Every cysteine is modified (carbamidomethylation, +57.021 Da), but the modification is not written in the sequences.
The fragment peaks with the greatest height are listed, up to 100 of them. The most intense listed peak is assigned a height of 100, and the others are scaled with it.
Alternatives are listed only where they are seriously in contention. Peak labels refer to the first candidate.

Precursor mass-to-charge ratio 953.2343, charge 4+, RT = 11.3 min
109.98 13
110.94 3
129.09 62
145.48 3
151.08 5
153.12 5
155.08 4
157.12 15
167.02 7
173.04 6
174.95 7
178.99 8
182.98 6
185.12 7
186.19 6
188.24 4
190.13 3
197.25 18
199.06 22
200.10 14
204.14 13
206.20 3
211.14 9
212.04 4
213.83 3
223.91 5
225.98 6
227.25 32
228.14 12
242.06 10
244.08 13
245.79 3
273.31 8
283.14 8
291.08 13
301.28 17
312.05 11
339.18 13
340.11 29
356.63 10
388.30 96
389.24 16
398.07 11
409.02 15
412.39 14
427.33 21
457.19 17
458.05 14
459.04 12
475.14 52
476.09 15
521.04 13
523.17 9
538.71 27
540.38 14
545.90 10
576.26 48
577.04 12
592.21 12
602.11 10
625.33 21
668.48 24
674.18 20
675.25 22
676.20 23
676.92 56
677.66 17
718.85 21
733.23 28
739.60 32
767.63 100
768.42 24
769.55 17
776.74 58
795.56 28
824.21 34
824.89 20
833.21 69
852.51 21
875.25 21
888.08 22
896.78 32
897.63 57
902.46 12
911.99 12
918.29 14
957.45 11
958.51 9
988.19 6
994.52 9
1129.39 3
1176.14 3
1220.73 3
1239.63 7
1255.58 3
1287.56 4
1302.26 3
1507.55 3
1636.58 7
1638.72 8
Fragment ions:
204.14,y2
291.08,y3
388.30,y4
475.14,y5
576.26,y6
675.25,y7
412.39,b4
795.56,b8
398.07,b8 2+
852.51,b9
538.71,b11 2+
676.20,b13 2+
833.21,b16 2+
457.19,y5-H2O
957.45,y10-H2O
211.14,b2-NH3
129.09,a1 or y1-H2O
668.48,b19 3+ or a7
776.74,b15 2+ or y22-H2O 3+
896.78,b25 3+ or b17 2+
109.98,H immonium
389.24,y4 isotope
476.09,y5 isotope
Match: RAPSVANVGSHCDLSLKIPEISIQDM(+15.99)TAQVTSPSGK 99%
PTMs: oxidation on M26 | Chemical formula: C160H269N47O56S2 | Calculated monoisotopic mass: 3808.9088 Da | Mass error: -0.2 ppm | Explained intensity: 39% | Cleavages seen: 12 of 35

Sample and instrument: Cleavage enzyme: trypsin. The spectra were recorded on Orbitrap Fusion Lumos. Expect fragment mass errors of up to 0.5 m/z.